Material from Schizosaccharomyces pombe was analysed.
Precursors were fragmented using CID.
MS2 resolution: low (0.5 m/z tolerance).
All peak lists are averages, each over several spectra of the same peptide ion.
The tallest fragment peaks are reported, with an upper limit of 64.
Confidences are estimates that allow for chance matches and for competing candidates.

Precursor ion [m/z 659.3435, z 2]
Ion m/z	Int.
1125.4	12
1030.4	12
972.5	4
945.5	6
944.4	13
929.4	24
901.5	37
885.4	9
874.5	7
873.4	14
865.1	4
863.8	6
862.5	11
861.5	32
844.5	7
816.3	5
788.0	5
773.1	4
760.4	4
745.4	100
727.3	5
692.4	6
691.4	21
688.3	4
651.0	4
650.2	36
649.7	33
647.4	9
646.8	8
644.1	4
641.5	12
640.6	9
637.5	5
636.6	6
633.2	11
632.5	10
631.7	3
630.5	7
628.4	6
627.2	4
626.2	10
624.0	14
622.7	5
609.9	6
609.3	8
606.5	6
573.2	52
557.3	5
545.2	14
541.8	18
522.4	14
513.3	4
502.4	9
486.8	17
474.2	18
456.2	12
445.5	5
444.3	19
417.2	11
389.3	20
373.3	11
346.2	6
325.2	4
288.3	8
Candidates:
* Q[Gln->pyro-Glu]YAAGVDQLTLR, 0.99
Modified residues: cyclisation to pyroglutamate on Q1 | Matched intensity: 52% | Cleavages seen: 9 of 11 | Protein: Bifunctional purine biosynthesis protein ade10 (ade10, O74928) | Residues: 189-200 | Protein's organism: Schizosaccharomyces pombe | Order not shown by the fragments: Q1-Y2, L11-R12
Annotated peaks:
288.3: y2
346.2: b3
373.3: y6²⁺
389.3: y3
417.2: b4
456.2: b5-H2O
474.2: b5
486.8: y9²⁺
502.4: y4
522.4: y10²⁺
573.2: b6
630.5: y5
650.2: prec-H2O²⁺
688.3: b7
727.3: y6-H2O
745.4: y6
816.3: b8
844.5: y7
901.5: y8
929.4: b9
972.5: y9
1030.4: b10